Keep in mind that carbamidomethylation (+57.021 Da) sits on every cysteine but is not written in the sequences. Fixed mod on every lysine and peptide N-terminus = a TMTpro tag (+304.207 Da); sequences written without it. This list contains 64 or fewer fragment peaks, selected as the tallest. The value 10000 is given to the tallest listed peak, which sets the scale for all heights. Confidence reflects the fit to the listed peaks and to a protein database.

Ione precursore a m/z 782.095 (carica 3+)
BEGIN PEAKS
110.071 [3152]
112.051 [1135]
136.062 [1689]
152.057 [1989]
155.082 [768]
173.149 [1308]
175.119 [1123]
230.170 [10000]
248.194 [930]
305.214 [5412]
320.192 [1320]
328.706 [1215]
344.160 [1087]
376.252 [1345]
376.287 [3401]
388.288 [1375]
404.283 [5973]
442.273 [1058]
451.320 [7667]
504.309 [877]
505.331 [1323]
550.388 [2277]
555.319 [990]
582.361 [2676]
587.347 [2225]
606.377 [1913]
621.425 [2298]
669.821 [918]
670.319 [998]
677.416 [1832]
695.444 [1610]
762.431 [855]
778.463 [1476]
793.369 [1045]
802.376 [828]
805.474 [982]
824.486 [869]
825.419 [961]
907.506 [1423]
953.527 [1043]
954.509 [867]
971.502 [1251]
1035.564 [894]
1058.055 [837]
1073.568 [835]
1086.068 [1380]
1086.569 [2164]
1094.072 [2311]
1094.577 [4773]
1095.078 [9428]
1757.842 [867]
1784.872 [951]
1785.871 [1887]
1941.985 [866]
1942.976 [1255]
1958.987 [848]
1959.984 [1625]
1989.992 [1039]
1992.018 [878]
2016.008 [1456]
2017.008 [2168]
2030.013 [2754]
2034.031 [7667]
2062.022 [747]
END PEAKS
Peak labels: 451.320 y1, 404.283 b1, 305.214 intact tag, 376.287 a1, 582.361 y2, 606.377 b3, 677.416 b4, 695.444 y3, 778.463 b5, 907.506 b6, 505.331 b2, 953.527 y5, 555.319 y6^2+, 825.419 b12^2+, 1035.564 b7, 824.486 y4
Possible peptides:
1. VTTATEQAEREEIMK | 99%
PTMs: only the fixed ones
Chemical formula: C87[13C]14H172N22[15N]4O34S
Bonds covered: 13 of 14
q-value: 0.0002
From protein: Protein numb homolog (NUMB, P49757)
Residues: 197-211
Precursor neutral mass: 2343.263 Da

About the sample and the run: Taxonomy: Homo sapiens. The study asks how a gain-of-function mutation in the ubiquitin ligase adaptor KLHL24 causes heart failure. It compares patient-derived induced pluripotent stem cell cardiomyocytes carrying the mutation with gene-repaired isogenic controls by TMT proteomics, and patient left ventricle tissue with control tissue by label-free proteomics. The proteins had been digested by trypsin. Spectra were acquired by HCD fragmentation; the instrument was Orbitrap Exploris 480.